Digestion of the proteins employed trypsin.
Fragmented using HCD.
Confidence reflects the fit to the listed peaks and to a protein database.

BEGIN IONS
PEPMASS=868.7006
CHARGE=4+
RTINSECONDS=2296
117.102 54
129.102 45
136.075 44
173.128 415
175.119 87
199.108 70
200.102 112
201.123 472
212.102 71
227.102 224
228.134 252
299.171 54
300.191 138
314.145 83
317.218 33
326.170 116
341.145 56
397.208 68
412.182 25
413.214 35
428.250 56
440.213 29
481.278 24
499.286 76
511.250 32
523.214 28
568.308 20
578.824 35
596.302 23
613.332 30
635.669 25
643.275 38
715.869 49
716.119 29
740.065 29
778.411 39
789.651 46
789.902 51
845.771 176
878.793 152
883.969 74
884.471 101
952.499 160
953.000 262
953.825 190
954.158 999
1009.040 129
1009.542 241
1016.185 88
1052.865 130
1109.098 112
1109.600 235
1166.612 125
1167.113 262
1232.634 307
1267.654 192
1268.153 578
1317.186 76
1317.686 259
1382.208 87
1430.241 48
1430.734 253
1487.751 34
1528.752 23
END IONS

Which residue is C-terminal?
R (arginine).

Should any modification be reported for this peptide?
None to report.

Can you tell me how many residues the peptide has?
A total of 31 residues.

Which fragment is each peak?
  173.128 a2
  175.119 y1
  201.123 b2
  299.171 int VQA
  300.191 b3
  314.145 int QAN
  326.170 int PEV
  341.145 int NPE
  397.208 int PEVA
  412.182 int ANPE
  413.214 int VQAN
  428.250 b4
  440.213 int NPEV
  481.278 b5-18
  499.286 b5
  578.824 y10^2
  596.302 b6-17
  613.332 b6
  643.275 int PEVAMD
  883.969 y15^2
  884.471 y15^2 iso1
  952.499 y16^2
  953.000 y16^2 iso1
  953.825 y25^3
  1009.040 y17^2
  1009.542 y17^2 iso1
  1109.098 y19^2
  1109.600 y19^2 iso1
  1166.612 y20^2
  1167.113 y20^2 iso1
  1267.654 y22^2
  1317.186 y23^2
  1430.241 y25^2

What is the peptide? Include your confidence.
SLVQANPEVAMDSIIHMTQHISPTQRAEVIR
Match probability: 99%

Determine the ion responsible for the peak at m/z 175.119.
At m/z 175.119: y1, corresponding to the last residue (R), charge 1+.

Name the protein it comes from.
Acetyl-CoA carboxylase 1 (ACACA, Q13085), residues 2306 to 2336.